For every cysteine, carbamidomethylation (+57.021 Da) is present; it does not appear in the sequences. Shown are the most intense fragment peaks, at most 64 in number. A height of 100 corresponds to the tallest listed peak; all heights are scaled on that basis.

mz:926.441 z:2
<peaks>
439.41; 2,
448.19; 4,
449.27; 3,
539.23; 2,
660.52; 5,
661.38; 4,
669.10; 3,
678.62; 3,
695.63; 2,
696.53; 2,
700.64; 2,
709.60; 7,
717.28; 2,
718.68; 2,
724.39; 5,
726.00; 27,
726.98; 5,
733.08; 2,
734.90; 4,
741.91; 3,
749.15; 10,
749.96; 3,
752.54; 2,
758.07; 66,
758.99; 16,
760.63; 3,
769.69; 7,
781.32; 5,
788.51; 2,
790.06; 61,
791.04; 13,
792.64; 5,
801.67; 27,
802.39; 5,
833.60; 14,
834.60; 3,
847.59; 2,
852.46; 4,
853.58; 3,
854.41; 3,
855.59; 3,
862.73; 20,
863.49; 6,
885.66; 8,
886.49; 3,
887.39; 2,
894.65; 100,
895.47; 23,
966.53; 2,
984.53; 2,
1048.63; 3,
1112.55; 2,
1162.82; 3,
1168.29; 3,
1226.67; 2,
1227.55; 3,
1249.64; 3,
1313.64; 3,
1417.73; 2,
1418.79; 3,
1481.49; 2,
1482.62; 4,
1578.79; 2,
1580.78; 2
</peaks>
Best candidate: SVSPPASNM(ox)LKM(ox)EWSR (confident)
Explained intensity: 18% | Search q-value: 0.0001 | Order taken from the database: S1-V2, P4-A6, S7-L10, M12-E13, W14-R16
Peak annotations: 448.19 (y3), 724.39 (y5), 852.46 (y6), 1313.64 (y10), 1578.79 (y13), 790.06 (y13++), 833.60 (y14++), 853.58 (y6 13C)

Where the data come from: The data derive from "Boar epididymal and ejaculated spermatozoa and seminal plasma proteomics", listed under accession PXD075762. Sampled organism(s): Sus scrofa domesticus. SDS protein extraction, SDS-PAGE (4-20%) cut into 20 bands, in-gel digestion, C18 zip-tip cleanup; nanoLC (PepMap C18 50 cm, 90 min gradient) on LTQ Orbitrap Velos, positive DDA top-20 CID. Digestion of the proteins employed trypsin. Measured on LTQ Orbitrap Velos (CID). Fragments were measured at unit resolution, so match them within 0.5 m/z.